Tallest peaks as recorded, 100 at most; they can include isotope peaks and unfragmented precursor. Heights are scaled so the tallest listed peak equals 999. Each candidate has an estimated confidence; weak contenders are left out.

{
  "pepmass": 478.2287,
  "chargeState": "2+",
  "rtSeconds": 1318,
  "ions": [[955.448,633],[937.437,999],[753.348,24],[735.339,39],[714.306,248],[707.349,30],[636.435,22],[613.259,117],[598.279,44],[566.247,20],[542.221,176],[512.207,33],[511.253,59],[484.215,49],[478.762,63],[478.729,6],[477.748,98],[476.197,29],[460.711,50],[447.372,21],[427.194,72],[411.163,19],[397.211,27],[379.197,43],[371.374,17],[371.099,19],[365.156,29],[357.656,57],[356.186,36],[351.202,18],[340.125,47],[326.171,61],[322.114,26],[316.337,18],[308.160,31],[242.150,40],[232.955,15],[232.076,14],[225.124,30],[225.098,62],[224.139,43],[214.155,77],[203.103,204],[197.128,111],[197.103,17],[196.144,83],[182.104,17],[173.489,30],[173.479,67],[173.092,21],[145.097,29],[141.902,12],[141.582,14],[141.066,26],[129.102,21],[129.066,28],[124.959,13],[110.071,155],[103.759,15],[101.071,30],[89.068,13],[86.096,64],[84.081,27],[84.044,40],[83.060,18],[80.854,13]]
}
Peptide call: QLTADSHPS 0.99
Modified residues: none; Precursor mass error: +2.3 ppm; Share of listed intensity explained: 50%; Backbone bonds with an ion: 5 of 8; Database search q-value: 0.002
Fragment ions: y2 +PS = 203.10, y4 +SH = 427.19, y5 +D = 542.22, y6 +A = 613.26, y7 +T = 714.31, y7^2+ = 357.66, b2 +QL = 242.15, b7 = 753.35, b2-H2O = 224.14, b2-NH3 = 225.12, b3-NH3 = 326.17, b4-NH3 = 397.21, b5-H2O = 511.25, b6-H2O = 598.28, b7-H2O = 735.34, a1 = 101.07, a2 = 214.16, prec = 955.45, internal DSH-H2O = 322.11, internal DSH = 340.13, internal ADSH = 411.16, Q-NH3 immonium = 84.04, L/I immonium = 86.10, H immonium = 110.07

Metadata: Material from Homo sapiens was analysed. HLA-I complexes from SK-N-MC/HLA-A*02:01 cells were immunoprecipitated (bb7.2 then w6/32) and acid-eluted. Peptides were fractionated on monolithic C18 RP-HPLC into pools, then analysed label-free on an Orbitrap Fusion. These are peptides measured without any protease digest. For these measurements the instrument was Orbitrap Fusion.